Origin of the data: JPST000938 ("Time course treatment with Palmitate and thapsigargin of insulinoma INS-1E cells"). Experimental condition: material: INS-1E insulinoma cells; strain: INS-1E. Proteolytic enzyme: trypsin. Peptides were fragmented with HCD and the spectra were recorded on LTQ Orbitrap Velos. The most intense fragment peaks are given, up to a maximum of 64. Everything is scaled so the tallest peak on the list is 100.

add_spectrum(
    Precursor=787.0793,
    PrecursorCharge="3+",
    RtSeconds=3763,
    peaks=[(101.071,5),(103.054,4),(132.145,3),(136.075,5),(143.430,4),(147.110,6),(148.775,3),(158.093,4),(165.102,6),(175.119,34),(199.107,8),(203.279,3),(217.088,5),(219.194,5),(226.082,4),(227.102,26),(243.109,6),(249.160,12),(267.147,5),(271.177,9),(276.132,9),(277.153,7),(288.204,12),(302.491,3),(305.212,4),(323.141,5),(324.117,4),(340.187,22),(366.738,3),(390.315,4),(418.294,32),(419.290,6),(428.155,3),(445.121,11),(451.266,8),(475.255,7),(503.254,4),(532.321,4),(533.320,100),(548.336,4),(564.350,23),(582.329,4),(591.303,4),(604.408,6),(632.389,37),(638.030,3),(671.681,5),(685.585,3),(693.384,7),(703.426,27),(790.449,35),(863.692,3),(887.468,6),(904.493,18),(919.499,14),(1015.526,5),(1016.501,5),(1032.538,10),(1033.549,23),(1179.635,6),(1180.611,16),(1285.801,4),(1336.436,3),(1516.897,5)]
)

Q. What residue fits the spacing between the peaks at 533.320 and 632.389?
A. The residue mass of valine (V) is 99.068, which matches the gap of 99.069.

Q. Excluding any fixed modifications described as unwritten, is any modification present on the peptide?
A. Yes, this peptide has an iTRAQ 8-plex tag on the N-terminus.

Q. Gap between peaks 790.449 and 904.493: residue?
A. Subtraction gives 114.044, which matches the residue mass of asparagine (N) (114.043).

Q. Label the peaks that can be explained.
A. 101.071: immonium Q, 136.075: immonium Y, 158.093: y1-NH3, 175.119: y1, 199.107: PE-CO internal, 227.102: PE internal, 243.109: QN internal, 249.160: LY-CO internal, 271.177: y2-NH3, 276.132: FQ internal, 277.153: LY internal, 288.204: y2, 305.212: tag ion, 340.187: PEL internal, 418.294: b1, 419.290: b1 iso1, 451.266: y3, 503.254: PELY internal, 533.320: b2, 564.350: y4, 604.408: a3, 632.389: b3, 693.384: y5, 703.426: b4, 790.449: y6, 887.468: y7-NH3, 904.493: y7, 919.499: b6, 1015.526: b7-H2O, 1016.501: b7-NH3, 1032.538: y8, 1033.549: b7, 1179.635: y9, 1180.611: b8

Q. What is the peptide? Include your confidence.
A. (itraq8)-LDVATDNFFQNPELYIR
Probability: 99%
Next best: none

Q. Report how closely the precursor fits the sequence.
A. The error is -0.1 ppm relative to the theoretical m/z of 787.0794.

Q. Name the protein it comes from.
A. DCN1-like protein (Dcun1d1, A0A8I5ZYZ4, Rattus norvegicus), residues 52 to 68; it is shared, with other genes numbering 1.